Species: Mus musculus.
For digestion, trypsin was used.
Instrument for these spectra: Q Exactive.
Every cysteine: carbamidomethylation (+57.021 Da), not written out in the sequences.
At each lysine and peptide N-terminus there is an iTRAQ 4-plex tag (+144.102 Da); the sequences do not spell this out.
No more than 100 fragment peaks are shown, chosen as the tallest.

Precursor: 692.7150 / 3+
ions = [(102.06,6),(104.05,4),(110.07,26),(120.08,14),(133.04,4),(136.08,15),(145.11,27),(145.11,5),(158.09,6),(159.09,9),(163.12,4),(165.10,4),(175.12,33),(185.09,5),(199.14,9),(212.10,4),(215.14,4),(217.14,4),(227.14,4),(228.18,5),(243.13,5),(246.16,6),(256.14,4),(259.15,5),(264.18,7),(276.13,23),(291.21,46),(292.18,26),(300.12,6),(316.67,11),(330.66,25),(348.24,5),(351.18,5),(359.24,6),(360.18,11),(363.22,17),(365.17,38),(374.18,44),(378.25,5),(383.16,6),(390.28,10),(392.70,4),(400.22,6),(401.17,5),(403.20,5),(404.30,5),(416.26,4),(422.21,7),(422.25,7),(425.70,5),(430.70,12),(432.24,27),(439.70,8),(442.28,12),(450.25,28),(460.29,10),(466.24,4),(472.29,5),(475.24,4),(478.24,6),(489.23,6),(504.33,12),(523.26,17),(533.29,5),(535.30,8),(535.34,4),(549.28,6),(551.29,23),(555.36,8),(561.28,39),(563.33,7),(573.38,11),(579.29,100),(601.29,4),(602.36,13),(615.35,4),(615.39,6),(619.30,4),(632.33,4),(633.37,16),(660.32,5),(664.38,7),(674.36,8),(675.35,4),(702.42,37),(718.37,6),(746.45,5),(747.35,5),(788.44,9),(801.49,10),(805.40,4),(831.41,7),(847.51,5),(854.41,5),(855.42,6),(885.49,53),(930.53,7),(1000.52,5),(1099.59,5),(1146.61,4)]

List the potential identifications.
TITLEVEPSDTIENVK 99%

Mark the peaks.
y1	291.21
y2	390.28
y3	504.33
y4	633.37
y5	746.45
y6	847.51
y9	1146.61
b1	246.16
b2	359.24
b3	460.29
b4	573.38
b5	702.42
b6	801.49
b7	930.53
y4-H2O	615.35
b3-H2O	442.28
b4-H2O	555.36
imm. E	102.06
whole tag	145.11

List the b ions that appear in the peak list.
b1, b2, b3, b4, b5, b6 and b7.

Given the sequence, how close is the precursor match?
Theoretical m/z = 692.7153, thus error = -0.5 ppm.

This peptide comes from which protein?
Ubiquitin-ribosomal protein eS31 fusion protein (Rps27a, P62983), residues 12 to 27; the same sequence is also encoded elsewhere (other genes: 6).

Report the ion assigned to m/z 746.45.
m/z: 746.45 | Ion: y5 | Description: the last 5 residues (IENVK), charge 1+